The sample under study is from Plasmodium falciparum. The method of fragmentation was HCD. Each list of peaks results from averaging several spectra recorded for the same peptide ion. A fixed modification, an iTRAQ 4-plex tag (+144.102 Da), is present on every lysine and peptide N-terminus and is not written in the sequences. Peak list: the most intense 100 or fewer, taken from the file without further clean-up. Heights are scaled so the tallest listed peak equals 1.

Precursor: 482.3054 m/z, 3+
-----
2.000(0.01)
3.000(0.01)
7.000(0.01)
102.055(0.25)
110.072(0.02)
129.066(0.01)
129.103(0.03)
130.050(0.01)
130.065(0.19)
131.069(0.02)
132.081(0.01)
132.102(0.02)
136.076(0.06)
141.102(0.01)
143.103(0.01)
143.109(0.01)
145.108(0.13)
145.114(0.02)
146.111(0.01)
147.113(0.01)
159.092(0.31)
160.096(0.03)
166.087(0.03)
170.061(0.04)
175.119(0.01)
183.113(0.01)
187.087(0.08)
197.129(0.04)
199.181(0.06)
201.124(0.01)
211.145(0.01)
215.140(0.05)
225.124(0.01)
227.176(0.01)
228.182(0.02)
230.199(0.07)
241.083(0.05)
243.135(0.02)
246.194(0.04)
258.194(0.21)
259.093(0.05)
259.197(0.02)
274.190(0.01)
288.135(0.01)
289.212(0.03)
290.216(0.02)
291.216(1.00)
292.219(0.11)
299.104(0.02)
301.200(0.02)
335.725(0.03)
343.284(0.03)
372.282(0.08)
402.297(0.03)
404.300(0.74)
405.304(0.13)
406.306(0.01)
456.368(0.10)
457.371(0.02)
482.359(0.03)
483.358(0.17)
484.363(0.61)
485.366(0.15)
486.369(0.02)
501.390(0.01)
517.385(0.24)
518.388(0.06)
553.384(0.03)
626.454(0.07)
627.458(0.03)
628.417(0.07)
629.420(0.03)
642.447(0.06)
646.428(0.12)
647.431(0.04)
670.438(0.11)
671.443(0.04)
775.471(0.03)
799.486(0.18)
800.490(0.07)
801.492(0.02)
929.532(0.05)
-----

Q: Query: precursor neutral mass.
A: 1443.894 Da, the result of (m/z minus 1.00728) times 3.

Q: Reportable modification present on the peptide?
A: Nope.

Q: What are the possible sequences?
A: {"IILWEELIK": "confident, 99%"}

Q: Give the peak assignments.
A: 102.055 imm(E) | 145.108 tag ion | 146.111 tag ion iso1 | 159.092 imm(W) | 160.096 imm(W) iso1 | 199.181 int(IL-CO) | 215.140 int(EL-CO) | 225.124 int(EL-H2O) | 227.176 int(IL) | 230.199 a1 | 241.083 int(EE-H2O) | 243.135 int(EL) | 258.194 b1 | 259.093 int(EE) | 259.197 b1 iso1 | 274.190 y1-NH3 | 291.216 y1 | 292.219 y1 iso1 | 343.284 a2 | 404.300 y2 | 405.304 y2 iso1 | 406.306 y2 iso2 | 456.368 a3 | 457.371 a3 iso1 | 484.363 b3 | 485.366 b3 iso1 | 486.369 b3 iso2 | 517.385 y3 | 518.388 y3 iso1 | 628.417 y4-H2O | 629.420 y4-H2O iso1 | 642.447 a4 | 646.428 y4 | 647.431 y4 iso1 | 670.438 b4 | 671.443 b4 iso1 | 775.471 y5 | 799.486 b5 | 800.490 b5 iso1 | 801.492 b5 iso2

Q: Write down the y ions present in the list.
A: y1, y2, y3, y4 and y5.

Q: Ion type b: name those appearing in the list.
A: b1, b3, b4 and b5.

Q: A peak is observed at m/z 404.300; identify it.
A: Peak at m/z 404.300, assigned y2: the last 2 residues (IK), charge 1+.